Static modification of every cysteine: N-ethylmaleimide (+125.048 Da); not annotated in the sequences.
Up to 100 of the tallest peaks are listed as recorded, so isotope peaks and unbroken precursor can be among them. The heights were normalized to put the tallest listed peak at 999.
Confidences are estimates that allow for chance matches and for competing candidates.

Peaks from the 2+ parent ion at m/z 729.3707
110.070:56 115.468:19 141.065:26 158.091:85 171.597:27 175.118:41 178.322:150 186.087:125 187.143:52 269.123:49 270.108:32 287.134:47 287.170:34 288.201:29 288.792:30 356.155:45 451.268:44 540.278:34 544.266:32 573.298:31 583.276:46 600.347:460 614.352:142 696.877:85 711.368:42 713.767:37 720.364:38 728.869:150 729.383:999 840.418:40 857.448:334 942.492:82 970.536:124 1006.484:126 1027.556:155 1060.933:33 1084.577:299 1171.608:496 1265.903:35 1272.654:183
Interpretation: NATSGGLQEPSQIR
Probability: 0.99
Elemental formula: C59H100N20O23
Calculated monoisotopic mass: 1456.7270 Da
Cleavages seen: 9 of 13
Observed mass: 1456.727 Da
Cleavage: one end was not made by the enzyme
Fragment matches:
- 158.09: a2
- 175.12: y1
- 186.09: b2
- 269.12: b3-H2O
- 270.11: b3-NH3
- 287.13: b3
- 288.20: y2
- 356.16: b4-H2O
- 583.28: b7-H2O
- 600.35: y5
- 711.37: y6-H2O
- 720.36: precursor-H2O^2
- 840.42: y7-NH3
- 857.45: y7
- 970.54: y8
- 1027.56: y9
- 1084.58: y10
- 1171.61: y11
- 1272.65: y12

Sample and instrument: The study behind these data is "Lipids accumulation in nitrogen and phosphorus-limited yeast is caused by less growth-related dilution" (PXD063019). The study covers Yarrowia lipolytica and Rhodotorula toruloides. Recorded for this sample: strain: IFO0880; material: cells; method: label-free data-dependent acquisition, Orbitrap Fusion Lumos. Digestion enzyme: trypsin. Fragmentation by HCD.